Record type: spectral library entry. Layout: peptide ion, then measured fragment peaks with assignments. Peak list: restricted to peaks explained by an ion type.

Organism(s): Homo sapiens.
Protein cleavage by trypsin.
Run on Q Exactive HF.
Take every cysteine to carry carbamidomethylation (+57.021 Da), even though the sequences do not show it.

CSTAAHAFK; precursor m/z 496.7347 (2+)
(110.07,65%) [H immonium] (129.10,100%) [y1-H2O+] (130.09,29%) [y1-NH3+]
(133.04,58%) [a1+] (147.11,41%) [y1+] (209.10,32%) [AH internal]
(220.08,45%) [a2+] (248.07,15%) [b2+] (280.14,14%) [AAH internal]
(294.18,11%) [y2+] (305.62,9%) [b6-H2O++] (331.11,7%) [b3-H2O+]
(351.18,8%) [AAHA internal] (364.20,7%) [y7-H2O++] (365.22,14%) [y3+]
(502.28,15%) [y4+] (573.31,15%) [y5+] (644.35,32%) [y6+]
(745.40,39%) [y7+] (832.42,14%) [y8+]
Confidence: 99%

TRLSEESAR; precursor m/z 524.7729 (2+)
(112.09,11%) [R-NH3 immonium] (129.11,9%) [R immonium] (158.09,33%) [y1-NH3+]
(175.12,100%) [y1+] (241.13,44%) [b2-NH3+] (258.16,13%) [b2+]
(333.19,20%) [y3+] (462.23,16%) [y4+] (474.25,10%) [y8++]
(516.26,19%) [precursor-NH3++] (587.31,11%) [b5+] (678.31,39%) [y6+]
(716.35,18%) [b6+] (791.39,62%) [y7+] (803.40,10%) [b7+]
Confidence: 99%